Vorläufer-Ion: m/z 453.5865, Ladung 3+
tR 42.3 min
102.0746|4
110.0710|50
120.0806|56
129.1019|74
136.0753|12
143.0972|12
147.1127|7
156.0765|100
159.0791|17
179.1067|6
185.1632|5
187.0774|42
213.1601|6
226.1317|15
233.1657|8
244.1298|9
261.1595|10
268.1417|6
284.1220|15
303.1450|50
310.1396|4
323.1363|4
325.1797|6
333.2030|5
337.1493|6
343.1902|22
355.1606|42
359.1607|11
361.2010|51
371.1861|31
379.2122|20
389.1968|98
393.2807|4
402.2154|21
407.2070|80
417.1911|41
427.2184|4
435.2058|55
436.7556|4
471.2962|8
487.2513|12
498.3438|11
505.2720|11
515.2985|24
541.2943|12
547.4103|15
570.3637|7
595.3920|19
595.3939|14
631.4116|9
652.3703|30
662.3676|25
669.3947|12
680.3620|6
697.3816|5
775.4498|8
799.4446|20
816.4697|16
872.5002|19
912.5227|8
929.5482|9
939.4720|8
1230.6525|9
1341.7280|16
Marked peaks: 156.0765 y1; 303.1450 y2; 402.2154 y3; 515.2985 y4; 662.3676 y5; 775.4498 y6; 872.5002 y7; 436.7556 y7^2+; 1230.6525 y10; 244.1298 b2; 359.1607 b3; 487.2513 b4; 697.3816 b6; 680.3620 b6-NH3; 669.3947 a6; 471.2962 PLFL internal; 570.3637 PLFLV internal; 110.0710 H immonium; 120.0806 F immonium
Leading candidate: KDDKPLFLVFH [confident]
Modifications: none; Share of listed intensity explained: 32%; Backbone bonds with an ion: 10 of 10; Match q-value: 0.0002; Neutral mass: 1357.738 Da; Stretches of unproven order: none

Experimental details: Digestion enzyme: trypsin.